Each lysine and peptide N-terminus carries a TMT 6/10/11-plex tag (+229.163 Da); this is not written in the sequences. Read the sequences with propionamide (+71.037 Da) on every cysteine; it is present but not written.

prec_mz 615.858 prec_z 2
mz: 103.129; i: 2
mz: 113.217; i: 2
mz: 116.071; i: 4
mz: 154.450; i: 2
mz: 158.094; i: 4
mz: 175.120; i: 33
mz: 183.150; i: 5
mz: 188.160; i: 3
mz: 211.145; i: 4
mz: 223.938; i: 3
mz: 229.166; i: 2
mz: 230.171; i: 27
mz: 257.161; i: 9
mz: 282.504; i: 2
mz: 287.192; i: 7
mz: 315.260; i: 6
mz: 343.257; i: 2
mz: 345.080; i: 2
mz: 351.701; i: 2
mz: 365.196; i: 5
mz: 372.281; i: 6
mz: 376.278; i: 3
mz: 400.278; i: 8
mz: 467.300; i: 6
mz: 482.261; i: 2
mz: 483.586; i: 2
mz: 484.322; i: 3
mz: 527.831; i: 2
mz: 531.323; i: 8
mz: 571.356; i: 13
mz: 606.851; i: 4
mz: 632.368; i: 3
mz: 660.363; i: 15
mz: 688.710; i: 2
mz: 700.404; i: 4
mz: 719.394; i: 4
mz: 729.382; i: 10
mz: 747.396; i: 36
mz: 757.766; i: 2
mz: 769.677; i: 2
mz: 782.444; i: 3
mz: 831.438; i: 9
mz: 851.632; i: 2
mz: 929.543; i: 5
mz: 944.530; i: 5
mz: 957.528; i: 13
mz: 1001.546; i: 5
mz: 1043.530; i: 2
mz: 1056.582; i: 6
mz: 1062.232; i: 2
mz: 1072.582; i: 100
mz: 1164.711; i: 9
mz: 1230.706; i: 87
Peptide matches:
- GIMESPIVR	0.99
Modifications: only the fixed ones
Formula: C51[13C]4H96N13[15N]O15S
Cleavages seen: 7 of 8
Protein match: MAGUK p55 subfamily member 2 (Mpp2, Q9WV34)
Residues: 38-46
Organism: Mus musculus
Measured neutral mass: 1229.701 Da
Order not fixed by the main ion series: P6-I7
Fragment matches:
* 158.09 = y1-NH3
* 175.12 = y1
* 230.17 = tag ion
* 257.16 = y2-NH3
* 287.19 = b1
* 372.28 = a2
* 400.28 = b2
* 467.30 = y4-NH3
* 484.32 = y4
* 531.32 = b3
* 571.36 = y5
* 606.85 = p-H2O++
* 632.37 = a4
* 660.36 = b4
* 700.40 = y6
* 719.39 = a5
* 729.38 = b5-H2O
* 747.40 = b5
* 831.44 = y7
* 929.54 = a7
* 944.53 = y8
* 957.53 = b7
* 1056.58 = b8
* 1230.71 = p

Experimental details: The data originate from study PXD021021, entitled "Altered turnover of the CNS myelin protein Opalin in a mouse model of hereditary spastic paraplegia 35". This one is from Mus musculus. Peptides were produced with trypsin as the protease. Acquisition instrument: LTQ Orbitrap Velos. Processing: isotope clusters collapsed and converted to charge 1; other peaks left as measured.